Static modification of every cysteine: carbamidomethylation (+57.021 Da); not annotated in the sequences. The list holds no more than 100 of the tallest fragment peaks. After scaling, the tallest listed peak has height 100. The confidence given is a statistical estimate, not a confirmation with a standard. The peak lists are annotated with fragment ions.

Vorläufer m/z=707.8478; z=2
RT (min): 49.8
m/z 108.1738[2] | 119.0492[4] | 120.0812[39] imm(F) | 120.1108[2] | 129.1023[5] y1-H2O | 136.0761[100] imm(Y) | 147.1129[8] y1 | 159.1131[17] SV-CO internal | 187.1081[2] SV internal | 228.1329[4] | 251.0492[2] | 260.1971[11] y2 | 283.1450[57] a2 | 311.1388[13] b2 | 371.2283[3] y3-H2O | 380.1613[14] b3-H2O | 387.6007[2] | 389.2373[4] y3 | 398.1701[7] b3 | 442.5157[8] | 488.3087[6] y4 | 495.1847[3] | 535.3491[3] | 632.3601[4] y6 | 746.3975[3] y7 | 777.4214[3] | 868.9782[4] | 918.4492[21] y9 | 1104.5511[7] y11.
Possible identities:
#1 YFSVGDNGSVELK: confident
Modified residues: none | Error: +2.4 ppm | Protein match: Lipoprotein (HMPREF9195_02205, A0AA87NPY4) | Residues: 50-62 | Measured neutral mass: 1413.681 Da

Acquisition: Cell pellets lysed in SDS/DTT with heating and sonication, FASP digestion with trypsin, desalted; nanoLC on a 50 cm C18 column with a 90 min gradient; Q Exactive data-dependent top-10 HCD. Conditions of this sample: material: cell pellet. Proteolysis was carried out with trypsin. Mass spectrometer used: Q Exactive.